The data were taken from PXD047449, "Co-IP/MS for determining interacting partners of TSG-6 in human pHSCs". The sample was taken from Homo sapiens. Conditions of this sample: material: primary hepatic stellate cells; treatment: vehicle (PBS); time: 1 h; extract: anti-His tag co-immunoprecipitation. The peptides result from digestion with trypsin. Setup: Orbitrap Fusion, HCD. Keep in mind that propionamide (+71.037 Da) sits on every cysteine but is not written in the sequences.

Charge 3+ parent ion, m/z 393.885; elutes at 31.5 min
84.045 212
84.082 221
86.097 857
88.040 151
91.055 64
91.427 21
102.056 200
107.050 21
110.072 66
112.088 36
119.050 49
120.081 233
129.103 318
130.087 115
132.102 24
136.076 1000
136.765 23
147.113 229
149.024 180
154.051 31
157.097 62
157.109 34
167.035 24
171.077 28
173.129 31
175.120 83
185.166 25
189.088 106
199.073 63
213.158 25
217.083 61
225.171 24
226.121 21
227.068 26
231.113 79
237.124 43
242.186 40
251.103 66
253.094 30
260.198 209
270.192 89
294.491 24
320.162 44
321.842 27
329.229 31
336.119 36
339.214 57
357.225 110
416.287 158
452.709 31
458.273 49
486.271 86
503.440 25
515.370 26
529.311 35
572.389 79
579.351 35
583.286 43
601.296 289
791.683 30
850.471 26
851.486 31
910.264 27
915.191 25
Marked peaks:
ion	m/z
E-H2O immonium	84.045
K-NH3 immonium	84.082
L/I immonium	86.097
D immonium	88.040
E immonium	102.056
R-NH3 immonium	112.088
y1-H2O	129.103
y1-NH3	130.087
Y immonium	136.076
y1	147.113
int GV	157.097
int SE-CO	189.088
int SE-H2O	199.073
int SE	217.083
y2-H2O	242.186
y2	260.198
b2	270.192
int YGV	320.162
a3	329.229
int DYG	336.119
b3-H2O	339.214
b3	357.225
y4	416.287
a4	458.273
b4	486.271
y5	579.351
b5-H2O	583.286
b5	601.296
Candidate sequences:
#1 RLSEDYGVLK (0.99)
PTMs: none; Calculated mass: 1178.6295 Da; Explained intensity: 75%; Cleavages seen: 7 of 9; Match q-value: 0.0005; Source protein: Peroxiredoxin-2 (PRDX2, P32119); Protein's organism: Homo sapiens; Neutral mass: 1178.633 Da